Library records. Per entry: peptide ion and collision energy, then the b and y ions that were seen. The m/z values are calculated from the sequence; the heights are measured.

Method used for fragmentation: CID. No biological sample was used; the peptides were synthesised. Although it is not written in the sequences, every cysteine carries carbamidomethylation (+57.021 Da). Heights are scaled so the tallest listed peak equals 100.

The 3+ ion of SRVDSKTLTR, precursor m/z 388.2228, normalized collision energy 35
    175.119,2 (y1)
    244.140,1 (b2)
    245.653,2 (y4++)
    276.167,5 (y2)
    309.700,3 (y5++)
    337.185,3 (b6++)
    353.216,100 (y6++)
    458.236,65 (b4)
    460.264,2 (y8++)
    490.298,23 (y4)
    545.268,5 (b5)
    673.363,7 (b6)

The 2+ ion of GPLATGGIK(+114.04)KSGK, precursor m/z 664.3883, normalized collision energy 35
    204.134,4 (y2)
    268.166,10 (b3)
    291.166,28 (y3)
    339.203,13 (b4)
    387.745,1 (y6++)
    416.256,2 (y7++)
    419.261,24 (y4)
    440.250,13 (b5)
    444.767,6 (y8++)
    495.291,19 (y9++)
    497.272,4 (b6)
    519.309,4 (b10++)
    530.809,71 (y10++)
    554.293,4 (b7)
    562.825,6 (b11++)
    587.351,16 (y11++)
    591.336,12 (b12++)
    635.878,33 (y12++)
    774.483,14 (y6)
    831.505,32 (y7)
    888.526,100 (y8)
    909.515,26 (b9)
    989.574,92 (y9)
    1037.610,22 (b10)
    1060.611,33 (y10)
    1124.642,9 (b11)
    1173.695,10 (y11)
    1181.664,9 (b12)

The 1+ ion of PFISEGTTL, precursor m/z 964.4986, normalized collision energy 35
    358.213,32 (b3)
    445.245,24 (b4)
    520.261,17 (y5)
    574.287,78 (b5)
    607.293,61 (y6)
    631.309,32 (b6)
    720.377,32 (y7)
    732.356,63 (b7)
    833.404,100 (b8)
    867.446,2 (y8)

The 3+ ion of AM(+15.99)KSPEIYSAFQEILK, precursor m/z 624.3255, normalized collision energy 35
    219.080,2 (b2)
    260.197,9 (y2)
    330.655,2 (b6++)
    347.175,2 (b3)
    373.281,12 (y3)
    387.197,13 (b7++)
    389.229,11 (y6++)
    424.747,5 (y7++)
    434.207,3 (b4)
    468.728,41 (b8++)
    502.324,17 (y4)
    512.244,32 (b9++)
    531.260,7 (b5)
    547.763,31 (b10++)
    549.795,43 (y9++)
    606.337,13 (y10++)
    630.382,13 (y5)
    660.302,11 (b6)
    685.326,19 (b12++)
    719.385,5 (y12++)
    749.848,12 (b13++)
    762.901,2 (y13++)
    773.386,29 (b7)
    777.451,100 (y6)
    806.390,30 (b14++)
    826.948,9 (y14++)
    848.488,40 (y7)
    862.932,60 (b15++)
    900.466,1 (y15++)
    935.520,46 (y8)
    936.450,38 (b8)
    1023.482,3 (b9)
    1094.519,3 (b10)
    1098.583,9 (y9)

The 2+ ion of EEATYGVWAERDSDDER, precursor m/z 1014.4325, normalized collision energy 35
    304.162,66 (y2)
    419.188,30 (y3)
    621.247,47 (y5)
    639.771,2 (y10++)
    689.305,2 (y11++)
    717.816,2 (y12++)
    736.274,9 (y6)
    799.348,4 (y13++)
    849.871,9 (y14++)
    862.855,2 (b15++)
    885.390,64 (y15++)
    892.375,9 (y7)
    949.911,36 (y16++)
    1007.447,6 (b9)
    1092.455,2 (y9)
    1292.591,4 (b11)
    1407.618,51 (b12)
    1609.677,38 (b14)
    1724.703,100 (b15)
    1853.746,9 (b16)

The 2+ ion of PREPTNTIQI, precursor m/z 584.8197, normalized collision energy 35
    254.161,6 (b2)
    260.160,25 (y2)
    373.245,3 (y3)
    383.204,4 (b3)
    398.701,8 (b7++)
    455.243,20 (b8++)
    474.292,3 (y4)
    519.272,100 (b9++)
    536.293,1 (y9++)
    695.347,7 (b6)
    786.436,3 (y7)
    796.395,15 (b7)
    909.479,87 (b8)
    915.478,3 (y8)
    1037.537,5 (b9)

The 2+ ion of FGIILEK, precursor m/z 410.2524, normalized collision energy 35
    147.113,7 (y1)
    205.097,38 (b2)
    276.155,8 (y2)
    308.207,7 (y5++)
    318.181,30 (b3)
    389.239,37 (y3)
    431.265,9 (b4)
    502.324,100 (y4)
    544.349,5 (b5)
    615.408,83 (y5)
    672.429,84 (y6)
    673.392,34 (b6)

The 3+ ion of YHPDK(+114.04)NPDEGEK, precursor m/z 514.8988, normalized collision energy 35
    301.130,54 (b2)
    333.177,3 (y3)
    337.653,23 (y6++)
    378.177,4 (b5++)
    394.675,2 (y7++)
    435.199,14 (b6++)
    462.219,7 (y4)
    483.725,3 (b7++)
    541.239,3 (b8++)
    577.246,4 (y5)
    605.760,3 (b9++)
    621.784,100 (y10++)
    674.299,40 (y6)
    690.313,2 (y11++)
    698.792,4 (b11++)
    755.347,2 (b5)
    788.342,3 (y7)
    869.390,5 (b6)

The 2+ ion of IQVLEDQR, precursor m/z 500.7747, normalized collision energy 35
    242.150,49 (b2)
    303.178,22 (y2)
    341.218,24 (b3)
    418.204,5 (y3)
    444.233,7 (y7++)
    454.302,7 (b4)
    547.247,17 (y4)
    583.345,3 (b5)
    660.331,46 (y5)
    698.372,13 (b6)
    759.400,100 (y6)
    826.430,1 (b7)